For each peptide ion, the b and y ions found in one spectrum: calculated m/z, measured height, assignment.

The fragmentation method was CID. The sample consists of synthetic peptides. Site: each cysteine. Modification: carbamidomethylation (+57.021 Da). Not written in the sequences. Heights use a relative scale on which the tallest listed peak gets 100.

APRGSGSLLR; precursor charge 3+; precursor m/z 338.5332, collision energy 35
144.605	3	y2^2+
163.103	1	b3^2+
169.097	2	b2
175.119	9	y1
191.614	1	b4^2+
201.147	17	y3^2+
235.130	5	b5^2+
244.663	11	y4^2+
263.640	7	b6^2+
273.174	4	y5^2+
288.203	77	y2
307.156	15	b7^2+
316.690	1	y6^2+
325.198	1	b3
363.698	13	b8^2+
382.220	2	b4
401.287	40	y3
420.240	3	b9^2+
423.251	15	y8^2+
469.252	8	b5
471.778	100	y9^2+
488.319	7	y4
526.273	11	b6
545.341	5	y5
613.305	15	b7
632.373	1	y6
689.394	1	y7
726.389	1	b8

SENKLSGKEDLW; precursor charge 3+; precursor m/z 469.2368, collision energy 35
205.097	28	y1
217.082	9	b2
230.114	1	b4^2+
286.656	1	b5^2+
318.181	1	y2
330.172	3	b6^2+
331.125	1	b3
345.676	1	y5^2+
374.187	1	y6^2+
417.703	4	y7^2+
422.730	2	b8^2+
433.208	1	y3
459.220	4	b4
487.251	2	b9^2+
538.293	1	y9^2+
544.765	9	b10^2+
562.251	1	y4
572.304	7	b5
595.314	27	y10^2+
601.307	100	b11^2+
659.336	8	b6
690.346	1	y5
716.357	1	b7
747.367	4	y6
834.399	3	y7
844.452	1	b8
947.483	1	y8
973.495	1	b9
1088.522	1	b10

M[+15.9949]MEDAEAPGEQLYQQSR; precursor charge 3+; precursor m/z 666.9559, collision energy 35
259.638	3	y4^2+
262.151	10	y2
279.083	4	b2
341.169	8	y5^2+
390.210	17	y3
397.711	4	y6^2+
408.126	9	b3
461.741	8	y7^2+
518.268	35	y4
523.153	12	b4
526.262	11	y8^2+
594.190	38	b5
603.299	100	y10^2+
638.818	40	y11^2+
681.331	51	y5
703.339	4	y12^2+
723.232	27	b6
738.857	5	y13^2+
794.270	88	b7
794.416	88	y6
796.371	7	y14^2+
891.322	10	b8
922.474	20	y7
948.344	4	b9
1077.386	3	b10
1108.538	4	y9
1205.445	10	b11
1205.591	10	y10
1318.529	8	b12
1481.592	2	b13

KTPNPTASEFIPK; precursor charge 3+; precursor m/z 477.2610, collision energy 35
147.113	2	y1
164.105	1	b3^2+
221.126	1	b4^2+
230.150	4	b2
244.166	52	y2
252.663	2	y4^2+
269.653	4	b5^2+
317.184	2	y5^2+
320.177	100	b6^2+
327.203	1	b3
355.695	20	b7^2+
357.250	14	y3
360.700	23	y6^2+
396.219	21	y7^2+
399.211	16	b8^2+
441.246	35	b4
446.742	7	y8^2+
463.733	31	b9^2+
495.269	24	y9^2+
504.318	30	y4
537.267	19	b10^2+
538.298	4	b5
552.290	2	y10^2+
593.809	62	b11^2+
600.817	14	y11^2+
633.361	23	y5
639.346	11	b6
642.335	46	b12^2+
651.340	6	y12^2+
710.383	15	b7
720.393	64	y6
791.430	90	y7
797.415	1	b8
892.477	2	y8
926.458	1	b9
989.530	1	y9
1073.526	1	b10

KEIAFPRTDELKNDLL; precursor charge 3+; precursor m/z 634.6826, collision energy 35
245.186	1	y2
258.145	2	b2
295.171	1	b5^2+
358.221	1	y6^2+
360.213	1	y3
371.229	2	b3
421.748	1	b7^2+
422.742	1	y7^2+
442.266	2	b4
472.272	2	b8^2+
474.256	1	y4
480.256	1	y8^2+
529.785	9	b9^2+
530.780	6	y9^2+
589.334	3	b5
594.306	6	b10^2+
602.351	3	y5
608.830	1	y10^2+
650.848	15	b11^2+
657.357	10	y11^2+
686.387	1	b6
714.896	7	b12^2+
715.435	11	y6
730.891	14	y12^2+
766.409	30	y13^2+
771.917	5	b13^2+
822.951	67	y14^2+
829.431	12	b14^2+
842.488	1	b7
844.477	5	y7
885.973	4	b15^2+
887.473	100	y15^2+
943.536	1	b8
959.504	1	y8
1058.563	1	b9
1060.552	2	y9
1187.605	1	b10
1216.653	1	y10
1300.690	2	b11
1313.706	1	y11
1460.774	1	y12
1531.812	1	y13

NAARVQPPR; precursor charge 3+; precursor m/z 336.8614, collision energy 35
175.119	2	y1
185.116	2	y3^2+
186.087	16	b2
207.116	1	b4^2+
249.145	1	y4^2+
256.651	1	b5^2+
257.124	1	b3
272.172	3	y2
320.680	7	b6^2+
369.206	22	b7^2+
369.224	22	y3
376.730	6	y6^2+
412.248	100	y7^2+
413.226	44	b4
447.767	13	y8^2+
497.283	1	y4
512.294	1	b5
596.352	1	y5
640.353	1	b6

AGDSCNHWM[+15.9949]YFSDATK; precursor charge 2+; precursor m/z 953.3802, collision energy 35
319.198	24	y3
331.125	2	b4
434.225	9	y4
491.155	2	b5
521.257	21	y5
538.190	2	b9^2+
605.198	5	b6
619.721	2	b10^2+
651.285	9	y10^2+
668.325	33	y6
693.255	7	b11^2+
708.306	6	y11^2+
736.772	5	b12^2+
742.257	57	b7
788.321	22	y12^2+
794.285	1	b13^2+
829.804	8	b14^2+
831.388	100	y7
831.837	100	y13^2+
880.327	13	b15^2+
889.351	71	y14^2+
917.862	28	y15^2+
928.337	45	b8
978.424	22	y8
1075.372	25	b9
1164.503	48	y9
1238.435	32	b10
1301.562	23	y10
1385.504	24	b11
1415.605	11	y11
1472.536	6	b12
1575.635	1	y12
1587.563	27	b13
1658.600	9	b14
1759.648	5	b15

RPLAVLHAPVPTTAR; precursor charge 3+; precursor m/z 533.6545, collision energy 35
174.106	1	y3^2+
175.119	1	y1
184.126	1	b3^2+
246.156	1	y2
254.161	1	b2
269.179	1	b5^2+
273.156	3	y5^2+
322.690	1	y6^2+
325.721	1	b6^2+
347.204	7	y3
367.245	1	b3
371.216	7	y7^2+
394.250	76	b7^2+
406.735	6	y8^2+
429.769	100	b8^2+
438.282	1	b4
448.251	12	y4
475.264	7	y9^2+
478.295	5	b9^2+
527.830	55	b10^2+
537.351	1	b5
545.304	24	y5
576.356	43	b11^2+
581.341	1	y11^2+
626.880	47	b12^2+
644.373	2	y6
650.435	21	b6
673.401	1	y13^2+
677.404	1	b13^2+
712.922	1	b14^2+
721.928	5	y14^2+
741.425	68	y7
787.494	5	b7
812.462	11	y8
858.531	11	b8
949.521	1	y9
1054.652	1	b10
1062.605	1	y10

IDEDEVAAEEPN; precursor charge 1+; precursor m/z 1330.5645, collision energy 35
473.188	2	b4
488.199	1	y4
559.236	1	y5
602.230	2	b5
630.273	5	y6
701.299	6	b6
729.341	1	y7
772.336	8	b7
843.373	14	b8
858.384	1	y8
972.416	34	b9
973.411	1	y9
1101.458	100	b10
1102.453	2	y10
1198.511	3	b11